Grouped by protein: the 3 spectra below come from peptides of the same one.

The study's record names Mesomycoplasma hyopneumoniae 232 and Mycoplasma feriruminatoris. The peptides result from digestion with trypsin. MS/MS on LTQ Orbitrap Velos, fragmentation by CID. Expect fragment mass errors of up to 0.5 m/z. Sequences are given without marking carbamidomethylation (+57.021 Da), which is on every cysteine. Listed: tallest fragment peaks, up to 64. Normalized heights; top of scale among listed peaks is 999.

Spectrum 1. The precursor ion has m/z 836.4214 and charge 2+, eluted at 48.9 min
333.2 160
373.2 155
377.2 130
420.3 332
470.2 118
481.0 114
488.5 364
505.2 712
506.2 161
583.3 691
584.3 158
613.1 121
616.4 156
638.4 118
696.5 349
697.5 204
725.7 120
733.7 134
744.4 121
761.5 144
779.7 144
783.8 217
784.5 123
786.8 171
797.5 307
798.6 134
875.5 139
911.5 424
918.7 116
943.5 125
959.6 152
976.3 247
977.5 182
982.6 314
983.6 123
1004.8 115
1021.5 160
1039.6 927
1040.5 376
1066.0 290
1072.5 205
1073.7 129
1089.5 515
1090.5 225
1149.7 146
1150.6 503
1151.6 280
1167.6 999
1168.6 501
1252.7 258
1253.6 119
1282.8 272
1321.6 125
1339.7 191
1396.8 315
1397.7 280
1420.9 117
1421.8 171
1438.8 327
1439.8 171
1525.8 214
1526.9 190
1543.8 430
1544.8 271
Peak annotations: 333.2 is y3, 420.3 is y4, 583.3 is y5, 696.5 is y6, 797.5 is y7, 911.5 is y8, 982.6 is y9, 1039.6 is y10, 1167.6 is y11, 1282.8 is y12, 1396.8 is y13, 1543.8 is y14, 505.2 is b4, 761.5 is b7, 875.5 is b8, 1089.5 is b10, 1252.7 is b11, 1339.7 is b12, 1438.8 is b13, 1525.8 is b14, 1021.5 is y10-18, 1150.6 is y11-17, 373.2 is b3-17, 616.4 is b5-17, 744.4 is b7-17, 959.6 is b9-17, 1072.5 is b10-17, 1321.6 is b12-18, 1421.8 is b13-17, 506.2 is b4 iso1, 584.3 is y5 iso1, 697.5 is y6 iso1, 798.6 is y7 iso1, 983.6 is y9 iso1, 1040.5 is y10 iso1, 1073.7 is b10-17 iso1, 1090.5 is b10 iso1, 1151.6 is y11-17 iso1, 1168.6 is y11 iso1, 1253.6 is b11 iso1, 1397.7 is y13 iso1, 1439.8 is b13 iso1, 1526.9 is b14 iso1, 1544.8 is y14 iso1
Rank 1: KFNDQGANTLYSVSK (prob. 99%)

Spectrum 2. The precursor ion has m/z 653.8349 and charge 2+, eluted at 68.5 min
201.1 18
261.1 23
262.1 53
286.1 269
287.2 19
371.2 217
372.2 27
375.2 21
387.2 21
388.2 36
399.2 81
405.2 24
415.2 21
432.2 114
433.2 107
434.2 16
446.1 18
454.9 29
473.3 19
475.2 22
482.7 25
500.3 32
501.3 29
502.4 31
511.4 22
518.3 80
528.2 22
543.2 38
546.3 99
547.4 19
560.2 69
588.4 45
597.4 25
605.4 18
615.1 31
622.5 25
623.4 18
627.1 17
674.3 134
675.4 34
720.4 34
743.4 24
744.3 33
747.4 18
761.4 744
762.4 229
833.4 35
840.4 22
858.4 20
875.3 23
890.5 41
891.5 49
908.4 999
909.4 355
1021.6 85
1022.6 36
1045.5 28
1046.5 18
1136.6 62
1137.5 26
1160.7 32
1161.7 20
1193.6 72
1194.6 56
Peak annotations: 262.1 is y2, 375.2 is y3, 432.2 is y4, 560.2 is y5, 674.3 is y6, 761.4 is y7, 908.4 is y8, 1021.6 is y9, 511.4 is y9^2, 1136.6 is y10, 1193.6 is y11, 597.4 is y11^2, 286.1 is b3, 399.2 is b4, 546.3 is b5, 747.4 is b7, 875.3 is b8, 1045.5 is b10, 1160.7 is b11, 415.2 is y4-17, 543.2 is y5-17, 743.4 is y7-18, 744.3 is y7-17, 890.5 is y8-18, 891.5 is y8-17, 528.2 is b5-18, 858.4 is b8-17, 371.2 is a4, 518.3 is a5, 547.4 is b5 iso1, 675.4 is y6 iso1, 762.4 is y7 iso1, 909.4 is y8 iso1, 1022.6 is y9 iso1, 1046.5 is b10 iso1, 1137.5 is y10 iso1, 1161.7 is b11 iso1, 1194.6 is y11 iso1
Rank 1: IGDIFSNQGLDK (prob. 99%)

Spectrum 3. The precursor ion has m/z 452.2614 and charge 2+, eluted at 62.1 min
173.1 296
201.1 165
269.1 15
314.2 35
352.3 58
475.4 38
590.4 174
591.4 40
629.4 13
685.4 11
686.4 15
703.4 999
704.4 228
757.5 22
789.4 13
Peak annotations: 475.4 is y4, 590.4 is y5, 703.4 is y6, 352.3 is y6^2, 201.1 is b2, 314.2 is b3, 629.4 is b6, 757.5 is b7, 685.4 is y6-18, 686.4 is y6-17, 173.1 is a2, 591.4 is y5 iso1, 704.4 is y6 iso1
Rank 1: SILDSLQK (prob. 99%)

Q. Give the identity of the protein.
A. Phosphopentomutase (DeoB, Q601I1, Mesomycoplasma hyopneumoniae).

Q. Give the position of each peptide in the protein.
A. KFNDQGANTLYSVSK (72-86), SILDSLQK (271-278), IGDIFSNQGLDK (289-300).

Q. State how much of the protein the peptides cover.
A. 35 out of 443 residues (8%).